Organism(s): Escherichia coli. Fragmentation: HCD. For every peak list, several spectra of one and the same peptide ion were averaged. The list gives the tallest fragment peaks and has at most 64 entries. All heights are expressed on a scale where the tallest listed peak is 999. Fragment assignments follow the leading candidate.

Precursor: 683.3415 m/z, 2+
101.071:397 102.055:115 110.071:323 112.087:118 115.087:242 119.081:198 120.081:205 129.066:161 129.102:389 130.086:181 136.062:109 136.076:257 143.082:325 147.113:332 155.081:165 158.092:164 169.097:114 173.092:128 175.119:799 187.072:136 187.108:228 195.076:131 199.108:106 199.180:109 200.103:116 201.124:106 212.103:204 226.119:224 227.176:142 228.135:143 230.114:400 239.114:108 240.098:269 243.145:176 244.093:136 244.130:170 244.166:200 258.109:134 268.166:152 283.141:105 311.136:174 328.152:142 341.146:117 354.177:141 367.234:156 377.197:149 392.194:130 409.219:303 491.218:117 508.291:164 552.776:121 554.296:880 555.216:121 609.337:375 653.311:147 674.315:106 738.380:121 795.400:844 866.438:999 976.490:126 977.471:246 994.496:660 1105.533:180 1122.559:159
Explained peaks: y1 +R (175.119), y3 +SF (409.219), y4 +V (508.291), y5 +T (609.337), y6 +E (738.380), y7 +G (795.400), y8 +A (866.438), y9 +Q (994.496), y10 +Q (1122.559), b2 +AA (143.082), b3 +T (244.130), y1-NH3 (158.092), y3-NH3 (392.194), y9-H2O (976.490), y9-NH3 (977.471), y10-NH3 (1105.533), y10-H2O²⁺ (552.776), b3-H2O (226.119), b4-H2O (354.177), a2 (115.087), internal AG (129.066), internal AT-H2O (155.081), internal VS-H2O (169.097), internal AT (173.092), internal GE (187.072), internal VS (187.108), internal QA (200.103), internal TV (201.124), internal TQ-H2O (212.103), internal TQ (230.114), internal AGE-H2O (240.098), internal AGE (258.109), immonium Q (101.071), immonium E (102.055), immonium R-NH3 (112.087), immonium F (120.081)
Candidate peptides:
1) AATQQAGETVSFR (confidence 99%)
Mods: none
Monoisotopic mass: 1364.6684 Da
Explained intensity: 64%
Protein match: Iron-sulfur cluster assembly protein CyaY (cyaY, P27838)
Protein's organism: Escherichia coli
Stretches of unproven order: S11-F12